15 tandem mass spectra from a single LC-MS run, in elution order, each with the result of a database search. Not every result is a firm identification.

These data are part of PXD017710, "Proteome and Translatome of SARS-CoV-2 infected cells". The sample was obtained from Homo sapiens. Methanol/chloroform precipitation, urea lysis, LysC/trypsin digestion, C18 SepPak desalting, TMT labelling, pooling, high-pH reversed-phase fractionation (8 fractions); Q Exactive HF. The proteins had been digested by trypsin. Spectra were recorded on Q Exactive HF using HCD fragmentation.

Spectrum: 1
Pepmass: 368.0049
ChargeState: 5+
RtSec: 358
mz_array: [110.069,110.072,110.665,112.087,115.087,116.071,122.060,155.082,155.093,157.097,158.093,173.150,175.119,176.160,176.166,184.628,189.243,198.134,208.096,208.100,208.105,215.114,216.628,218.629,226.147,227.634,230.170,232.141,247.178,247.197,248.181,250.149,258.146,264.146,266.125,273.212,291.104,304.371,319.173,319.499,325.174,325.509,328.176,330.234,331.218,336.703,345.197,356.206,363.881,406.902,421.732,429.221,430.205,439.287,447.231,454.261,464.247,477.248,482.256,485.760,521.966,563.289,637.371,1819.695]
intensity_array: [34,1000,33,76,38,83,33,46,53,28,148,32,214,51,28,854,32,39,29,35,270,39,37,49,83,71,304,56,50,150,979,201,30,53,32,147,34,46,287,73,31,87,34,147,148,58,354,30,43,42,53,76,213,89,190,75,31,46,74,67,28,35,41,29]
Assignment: unidentified

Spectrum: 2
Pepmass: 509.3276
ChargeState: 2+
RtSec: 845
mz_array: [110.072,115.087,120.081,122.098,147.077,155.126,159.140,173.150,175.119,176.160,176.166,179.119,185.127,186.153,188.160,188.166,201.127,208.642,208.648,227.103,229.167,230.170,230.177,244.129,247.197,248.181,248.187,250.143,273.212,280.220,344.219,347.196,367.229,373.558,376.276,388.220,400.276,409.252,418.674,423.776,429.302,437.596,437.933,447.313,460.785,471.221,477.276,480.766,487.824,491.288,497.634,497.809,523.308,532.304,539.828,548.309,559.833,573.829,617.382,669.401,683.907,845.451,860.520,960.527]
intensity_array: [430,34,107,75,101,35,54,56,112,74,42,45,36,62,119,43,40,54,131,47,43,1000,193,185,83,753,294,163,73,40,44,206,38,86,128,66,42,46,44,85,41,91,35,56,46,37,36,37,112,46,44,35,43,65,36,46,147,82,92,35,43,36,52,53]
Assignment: unidentified

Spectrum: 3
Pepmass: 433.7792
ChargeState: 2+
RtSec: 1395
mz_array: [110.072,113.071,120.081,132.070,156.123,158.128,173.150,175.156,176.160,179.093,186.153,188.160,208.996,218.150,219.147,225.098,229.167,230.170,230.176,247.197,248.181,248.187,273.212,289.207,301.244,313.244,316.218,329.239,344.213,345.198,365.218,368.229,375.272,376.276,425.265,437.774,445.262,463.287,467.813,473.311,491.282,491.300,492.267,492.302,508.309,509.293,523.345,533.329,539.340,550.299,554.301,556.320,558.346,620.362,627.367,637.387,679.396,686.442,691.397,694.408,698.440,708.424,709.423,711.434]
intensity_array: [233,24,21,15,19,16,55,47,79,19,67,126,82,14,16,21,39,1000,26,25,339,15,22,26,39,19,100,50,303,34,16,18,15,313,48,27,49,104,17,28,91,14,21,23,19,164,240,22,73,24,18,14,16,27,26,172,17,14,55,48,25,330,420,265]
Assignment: no reliable match

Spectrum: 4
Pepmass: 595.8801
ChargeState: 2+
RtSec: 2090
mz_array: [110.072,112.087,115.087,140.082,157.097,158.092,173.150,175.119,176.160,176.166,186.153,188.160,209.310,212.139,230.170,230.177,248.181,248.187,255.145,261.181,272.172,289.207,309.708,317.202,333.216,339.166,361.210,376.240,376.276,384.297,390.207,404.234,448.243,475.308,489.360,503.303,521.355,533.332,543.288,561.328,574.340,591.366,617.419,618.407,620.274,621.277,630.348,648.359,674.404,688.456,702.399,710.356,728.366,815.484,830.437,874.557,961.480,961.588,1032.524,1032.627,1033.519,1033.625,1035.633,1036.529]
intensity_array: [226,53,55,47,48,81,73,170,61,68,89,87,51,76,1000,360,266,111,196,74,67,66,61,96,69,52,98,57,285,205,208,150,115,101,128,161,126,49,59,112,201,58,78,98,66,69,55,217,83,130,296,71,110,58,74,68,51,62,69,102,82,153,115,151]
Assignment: (+229.16)-SSVAQIK(+229.16)
Reliability: 80%
Could also be: anything else [20%]
Labelled peaks:
  230.170 intact tag
  702.399 b5
  376.276 y1
  574.340 b4
  503.303 b3
  404.234 b2
  688.456 y4
  489.360 y2
  475.308 a3
  317.202 b1
  674.404 a5
  617.419 y3
  874.557 y6
  289.207 a1
  815.484 b6
  376.240 a2
Likely also present: (+229.16)-MSLSPSSPR (2+), giving y1 175.119, y2 272.172, b2 448.243, y5 543.288, b3 561.328, b4 648.359, y8 830.437

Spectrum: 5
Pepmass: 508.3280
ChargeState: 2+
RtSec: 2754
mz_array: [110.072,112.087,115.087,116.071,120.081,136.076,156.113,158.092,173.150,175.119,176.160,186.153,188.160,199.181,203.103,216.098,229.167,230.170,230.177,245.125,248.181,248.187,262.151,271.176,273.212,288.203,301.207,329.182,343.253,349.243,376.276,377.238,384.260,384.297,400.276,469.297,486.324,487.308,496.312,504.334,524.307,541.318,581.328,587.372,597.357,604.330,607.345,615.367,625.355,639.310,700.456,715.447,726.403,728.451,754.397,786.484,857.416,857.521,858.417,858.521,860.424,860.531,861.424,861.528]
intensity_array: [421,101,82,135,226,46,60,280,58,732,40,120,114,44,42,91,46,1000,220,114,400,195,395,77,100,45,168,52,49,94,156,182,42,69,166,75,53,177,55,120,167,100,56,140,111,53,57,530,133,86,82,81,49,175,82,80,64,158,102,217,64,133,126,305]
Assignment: (+229.16)-AVSQLIR
Reliability: 90%
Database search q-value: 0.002
Labelled peaks:
  230.170 intact tag
  175.119 y1
  615.367 b4
  158.092 y1-NH3
  487.308 b3
  728.451 b5
  301.207 b1
  400.276 b2
  587.372 a4
  597.357 b4-H2O
  112.087 imm R-NH3
  273.212 a1
  700.456 a5
  715.447 y6
  271.176 y2-NH3
  469.297 b3-H2O
  329.182 internal SQL
  288.203 y2
  384.260 y3-NH3

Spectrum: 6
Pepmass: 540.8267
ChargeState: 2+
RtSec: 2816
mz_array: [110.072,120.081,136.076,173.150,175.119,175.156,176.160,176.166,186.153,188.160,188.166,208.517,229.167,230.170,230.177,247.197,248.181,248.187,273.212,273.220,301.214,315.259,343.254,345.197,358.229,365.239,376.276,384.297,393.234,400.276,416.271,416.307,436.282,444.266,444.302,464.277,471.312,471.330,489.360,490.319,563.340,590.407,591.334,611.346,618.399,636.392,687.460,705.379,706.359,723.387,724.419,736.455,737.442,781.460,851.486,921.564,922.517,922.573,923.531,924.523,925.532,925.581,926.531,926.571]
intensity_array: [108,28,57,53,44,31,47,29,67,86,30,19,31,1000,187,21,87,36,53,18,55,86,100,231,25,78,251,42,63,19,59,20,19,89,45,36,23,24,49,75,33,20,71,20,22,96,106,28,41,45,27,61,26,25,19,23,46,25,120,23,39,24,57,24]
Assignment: no confident match

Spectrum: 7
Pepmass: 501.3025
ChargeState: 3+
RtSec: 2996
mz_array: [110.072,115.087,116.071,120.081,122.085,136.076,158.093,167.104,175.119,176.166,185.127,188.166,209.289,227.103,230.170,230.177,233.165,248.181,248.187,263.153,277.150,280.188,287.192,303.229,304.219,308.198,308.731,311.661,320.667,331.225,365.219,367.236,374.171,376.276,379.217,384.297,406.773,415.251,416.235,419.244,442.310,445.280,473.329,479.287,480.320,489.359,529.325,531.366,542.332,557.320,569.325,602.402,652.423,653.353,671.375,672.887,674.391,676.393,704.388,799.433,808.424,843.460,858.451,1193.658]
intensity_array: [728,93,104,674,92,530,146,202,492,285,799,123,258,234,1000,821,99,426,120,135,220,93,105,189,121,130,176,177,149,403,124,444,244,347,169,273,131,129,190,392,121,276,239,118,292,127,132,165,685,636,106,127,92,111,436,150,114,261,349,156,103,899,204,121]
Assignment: (+229.16)-GK(+229.16)PAVGDMLR
Reliability: 65%
Could also be: anything else [35%]
Labelled peaks:
  230.170 intact tag
  542.332 b7++
  175.119 y1
  419.244 y3
  858.451 y8
  158.093 y1-NH3
  406.773 b4++
  287.192 b1

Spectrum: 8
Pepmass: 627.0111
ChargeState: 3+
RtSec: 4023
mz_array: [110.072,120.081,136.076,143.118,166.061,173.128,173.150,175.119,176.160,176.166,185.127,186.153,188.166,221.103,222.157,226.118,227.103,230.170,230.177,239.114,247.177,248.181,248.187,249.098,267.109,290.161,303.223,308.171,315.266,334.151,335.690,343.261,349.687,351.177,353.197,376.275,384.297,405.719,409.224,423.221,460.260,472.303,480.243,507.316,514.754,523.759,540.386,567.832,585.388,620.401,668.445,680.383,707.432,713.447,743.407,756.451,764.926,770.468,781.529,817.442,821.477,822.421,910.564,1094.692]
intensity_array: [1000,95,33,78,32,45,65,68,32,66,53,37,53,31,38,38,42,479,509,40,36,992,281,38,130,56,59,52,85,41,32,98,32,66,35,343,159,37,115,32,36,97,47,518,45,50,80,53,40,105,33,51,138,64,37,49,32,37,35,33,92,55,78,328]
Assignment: no confident match

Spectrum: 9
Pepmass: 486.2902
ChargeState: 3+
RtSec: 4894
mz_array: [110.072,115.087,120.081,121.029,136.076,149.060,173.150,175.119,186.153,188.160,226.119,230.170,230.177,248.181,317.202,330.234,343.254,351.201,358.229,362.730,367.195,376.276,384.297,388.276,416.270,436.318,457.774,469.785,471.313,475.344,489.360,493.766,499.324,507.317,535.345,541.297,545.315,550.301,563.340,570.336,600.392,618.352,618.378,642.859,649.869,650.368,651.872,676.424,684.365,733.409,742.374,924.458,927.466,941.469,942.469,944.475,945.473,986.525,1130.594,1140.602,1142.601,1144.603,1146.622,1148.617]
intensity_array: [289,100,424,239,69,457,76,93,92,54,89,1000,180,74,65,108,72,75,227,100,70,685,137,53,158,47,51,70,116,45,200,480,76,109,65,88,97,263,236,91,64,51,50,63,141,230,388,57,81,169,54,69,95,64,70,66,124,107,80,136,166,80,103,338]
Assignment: none found

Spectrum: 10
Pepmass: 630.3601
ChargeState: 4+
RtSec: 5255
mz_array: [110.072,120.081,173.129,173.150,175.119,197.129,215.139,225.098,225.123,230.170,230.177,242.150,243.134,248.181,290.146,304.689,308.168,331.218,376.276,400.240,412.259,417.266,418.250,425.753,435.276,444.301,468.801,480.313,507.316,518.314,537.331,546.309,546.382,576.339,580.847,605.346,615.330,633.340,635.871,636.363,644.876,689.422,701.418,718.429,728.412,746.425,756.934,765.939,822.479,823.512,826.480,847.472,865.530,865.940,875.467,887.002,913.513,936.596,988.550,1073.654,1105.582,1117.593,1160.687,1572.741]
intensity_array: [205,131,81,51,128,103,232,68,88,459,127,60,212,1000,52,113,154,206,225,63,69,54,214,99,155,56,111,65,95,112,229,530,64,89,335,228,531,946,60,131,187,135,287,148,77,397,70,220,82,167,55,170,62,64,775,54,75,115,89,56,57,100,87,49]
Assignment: no confident match

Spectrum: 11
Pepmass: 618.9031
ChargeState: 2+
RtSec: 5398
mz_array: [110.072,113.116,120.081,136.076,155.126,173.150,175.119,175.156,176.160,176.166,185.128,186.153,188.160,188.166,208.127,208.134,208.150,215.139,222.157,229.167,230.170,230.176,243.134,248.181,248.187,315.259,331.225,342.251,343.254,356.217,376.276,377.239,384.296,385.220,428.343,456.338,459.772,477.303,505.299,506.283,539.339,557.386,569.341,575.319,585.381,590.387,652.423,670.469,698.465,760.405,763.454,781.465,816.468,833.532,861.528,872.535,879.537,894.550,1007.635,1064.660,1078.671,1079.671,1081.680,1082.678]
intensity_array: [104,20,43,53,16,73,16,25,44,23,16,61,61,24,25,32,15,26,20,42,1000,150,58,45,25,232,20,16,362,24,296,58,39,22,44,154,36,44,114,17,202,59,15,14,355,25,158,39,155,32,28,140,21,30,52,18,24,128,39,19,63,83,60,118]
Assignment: not identified

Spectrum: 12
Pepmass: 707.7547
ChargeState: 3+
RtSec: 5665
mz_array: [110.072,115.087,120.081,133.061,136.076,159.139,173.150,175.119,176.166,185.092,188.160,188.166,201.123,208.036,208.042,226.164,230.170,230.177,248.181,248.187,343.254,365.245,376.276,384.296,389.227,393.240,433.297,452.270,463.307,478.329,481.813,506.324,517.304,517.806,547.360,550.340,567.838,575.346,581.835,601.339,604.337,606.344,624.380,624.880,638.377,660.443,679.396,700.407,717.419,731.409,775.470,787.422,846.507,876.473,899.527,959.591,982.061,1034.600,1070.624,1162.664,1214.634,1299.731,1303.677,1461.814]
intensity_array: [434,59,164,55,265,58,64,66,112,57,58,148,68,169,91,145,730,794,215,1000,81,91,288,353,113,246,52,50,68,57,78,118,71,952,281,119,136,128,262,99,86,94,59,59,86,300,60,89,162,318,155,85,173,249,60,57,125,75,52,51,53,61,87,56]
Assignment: unknown

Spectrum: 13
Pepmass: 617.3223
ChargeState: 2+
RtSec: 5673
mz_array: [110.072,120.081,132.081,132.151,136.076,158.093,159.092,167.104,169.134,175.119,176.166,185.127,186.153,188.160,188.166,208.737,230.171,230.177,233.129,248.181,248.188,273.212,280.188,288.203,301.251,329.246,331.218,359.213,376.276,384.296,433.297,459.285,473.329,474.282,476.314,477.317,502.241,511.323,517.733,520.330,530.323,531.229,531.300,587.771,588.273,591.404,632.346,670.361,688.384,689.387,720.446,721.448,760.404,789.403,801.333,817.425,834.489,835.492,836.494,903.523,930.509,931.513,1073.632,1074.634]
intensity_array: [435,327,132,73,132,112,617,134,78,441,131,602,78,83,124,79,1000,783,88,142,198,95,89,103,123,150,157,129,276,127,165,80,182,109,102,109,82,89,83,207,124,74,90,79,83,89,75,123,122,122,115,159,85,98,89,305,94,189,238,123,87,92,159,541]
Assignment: none found
Seems to contain ions of: (+229.16)-TEATQGLVLWSGK(+229.16) (3+), giving y1 376.276, y2 433.297, y3 520.330, b3 531.300, b4 632.346, b5 760.404, b6 817.425, b7 930.509

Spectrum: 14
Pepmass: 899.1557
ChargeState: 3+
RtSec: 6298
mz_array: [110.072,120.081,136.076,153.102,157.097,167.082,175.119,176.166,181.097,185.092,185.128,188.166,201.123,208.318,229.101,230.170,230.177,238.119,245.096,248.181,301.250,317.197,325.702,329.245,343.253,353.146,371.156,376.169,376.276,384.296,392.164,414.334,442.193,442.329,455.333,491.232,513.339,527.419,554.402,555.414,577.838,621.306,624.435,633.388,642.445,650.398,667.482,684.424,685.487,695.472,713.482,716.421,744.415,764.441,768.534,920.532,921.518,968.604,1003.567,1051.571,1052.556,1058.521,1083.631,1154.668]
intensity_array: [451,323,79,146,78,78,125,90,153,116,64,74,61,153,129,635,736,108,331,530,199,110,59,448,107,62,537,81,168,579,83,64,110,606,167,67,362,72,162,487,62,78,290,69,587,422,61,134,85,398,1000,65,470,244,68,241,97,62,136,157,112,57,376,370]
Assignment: no reliable match

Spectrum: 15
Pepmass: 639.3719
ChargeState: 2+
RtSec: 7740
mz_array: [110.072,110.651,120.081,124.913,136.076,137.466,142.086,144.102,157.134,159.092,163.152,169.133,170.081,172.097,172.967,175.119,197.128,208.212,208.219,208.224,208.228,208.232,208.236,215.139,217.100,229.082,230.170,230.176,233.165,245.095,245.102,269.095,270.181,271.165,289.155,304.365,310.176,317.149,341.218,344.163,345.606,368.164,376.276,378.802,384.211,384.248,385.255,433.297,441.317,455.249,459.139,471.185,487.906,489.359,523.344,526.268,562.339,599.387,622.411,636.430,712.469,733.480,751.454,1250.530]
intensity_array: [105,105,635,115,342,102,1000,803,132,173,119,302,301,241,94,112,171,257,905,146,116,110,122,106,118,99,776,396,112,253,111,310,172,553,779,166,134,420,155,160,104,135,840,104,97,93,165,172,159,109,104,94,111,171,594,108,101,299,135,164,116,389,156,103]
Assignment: no reliable match